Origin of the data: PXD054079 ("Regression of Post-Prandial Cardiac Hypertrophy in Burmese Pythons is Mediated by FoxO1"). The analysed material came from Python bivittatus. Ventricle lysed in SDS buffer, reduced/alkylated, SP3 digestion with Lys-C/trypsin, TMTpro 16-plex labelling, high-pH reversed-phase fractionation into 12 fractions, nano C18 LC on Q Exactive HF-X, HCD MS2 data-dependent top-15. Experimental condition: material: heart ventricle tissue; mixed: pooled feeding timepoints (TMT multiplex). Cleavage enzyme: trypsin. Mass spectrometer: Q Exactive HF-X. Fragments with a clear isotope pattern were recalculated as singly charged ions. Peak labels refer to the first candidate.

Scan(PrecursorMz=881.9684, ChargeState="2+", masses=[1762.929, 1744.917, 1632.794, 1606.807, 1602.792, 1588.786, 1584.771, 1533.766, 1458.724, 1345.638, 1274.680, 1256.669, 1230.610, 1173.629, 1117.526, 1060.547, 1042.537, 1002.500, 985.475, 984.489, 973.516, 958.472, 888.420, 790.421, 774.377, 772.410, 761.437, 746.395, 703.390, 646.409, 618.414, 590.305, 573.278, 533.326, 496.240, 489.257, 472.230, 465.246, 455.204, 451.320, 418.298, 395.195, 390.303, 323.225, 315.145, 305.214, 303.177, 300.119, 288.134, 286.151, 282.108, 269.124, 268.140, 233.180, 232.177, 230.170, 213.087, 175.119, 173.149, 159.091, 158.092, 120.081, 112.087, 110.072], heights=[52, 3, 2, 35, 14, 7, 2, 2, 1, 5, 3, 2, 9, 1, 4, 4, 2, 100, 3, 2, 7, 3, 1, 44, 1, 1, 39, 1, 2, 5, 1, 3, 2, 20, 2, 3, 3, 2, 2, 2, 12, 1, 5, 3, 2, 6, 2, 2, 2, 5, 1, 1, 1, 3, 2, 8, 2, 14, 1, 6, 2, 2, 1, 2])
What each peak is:
y1 +R 175.119
y2 +Q 303.177
y3 +W 489.257
y4 +T 590.305
y5 +I 703.390
y6 +S 790.421
y8 +PD 1002.500
y9 +D 1117.526
y10 +I 1230.610
y11 +D 1345.638
b1 +(tmtpro)-L 418.298
b2 +D 533.326
b3 +I 646.409
b4 +D 761.437
b6 +PD 973.516
b7 +S 1060.547
b8 +I 1173.629
b9 +T 1274.680
y1-17 158.092
y2-17 286.151
y3-17 472.230
y4-17 573.278
y6-18 772.410
y7-17 888.420
y8-18 984.489
y8-17 985.475
b7-18 1042.537
b9-18 1256.669
a1 390.303
a3 618.414
precursor 1762.929
internal DP 213.087
internal PDS-18 282.108
internal TW 288.134
internal PDS 300.119
internal WQ 315.145
R-17 immonium 112.087
W immonium 159.091
cleaved tag 305.214
Assignment: (tmtpro)-LDIDPDSITWQR (99%)
Theoretical neutral mass: 1761.9222 Da | Matched intensity: 79% | Backbone bonds with an ion: 10 of 11 | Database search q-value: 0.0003 | Protein: C-1-tetrahydrofolate synthase, cytoplasmic (MTHFD1, A0A9F2REN4) | Position in protein: 296-307 | Neutral mass: 1761.922 Da | Order taken from the database: P5-D6